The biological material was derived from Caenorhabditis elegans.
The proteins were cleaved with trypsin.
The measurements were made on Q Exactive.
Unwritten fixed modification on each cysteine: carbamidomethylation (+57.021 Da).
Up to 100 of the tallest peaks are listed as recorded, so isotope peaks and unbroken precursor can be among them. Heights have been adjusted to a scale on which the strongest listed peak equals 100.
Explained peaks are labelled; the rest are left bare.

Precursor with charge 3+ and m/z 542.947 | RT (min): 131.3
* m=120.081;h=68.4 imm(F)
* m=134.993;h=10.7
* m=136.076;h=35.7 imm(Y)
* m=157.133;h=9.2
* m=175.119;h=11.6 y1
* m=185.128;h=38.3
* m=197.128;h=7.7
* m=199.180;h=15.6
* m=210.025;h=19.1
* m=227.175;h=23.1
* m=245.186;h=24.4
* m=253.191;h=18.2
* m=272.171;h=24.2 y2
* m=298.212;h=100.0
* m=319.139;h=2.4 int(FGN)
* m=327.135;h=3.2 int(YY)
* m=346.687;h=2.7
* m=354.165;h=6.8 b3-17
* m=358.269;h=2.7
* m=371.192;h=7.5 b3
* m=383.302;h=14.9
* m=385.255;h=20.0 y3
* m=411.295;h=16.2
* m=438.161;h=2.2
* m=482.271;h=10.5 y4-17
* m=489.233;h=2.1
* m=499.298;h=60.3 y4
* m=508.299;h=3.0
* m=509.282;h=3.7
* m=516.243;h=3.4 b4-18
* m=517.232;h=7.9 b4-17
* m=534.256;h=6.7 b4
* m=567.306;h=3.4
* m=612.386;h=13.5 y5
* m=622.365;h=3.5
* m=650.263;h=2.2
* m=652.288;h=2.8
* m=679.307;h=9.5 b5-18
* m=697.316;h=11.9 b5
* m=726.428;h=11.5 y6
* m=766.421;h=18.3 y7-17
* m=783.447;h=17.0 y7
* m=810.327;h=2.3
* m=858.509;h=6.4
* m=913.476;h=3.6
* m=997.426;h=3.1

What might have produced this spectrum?
QLEYYFGNINLPR (confidence 0.99)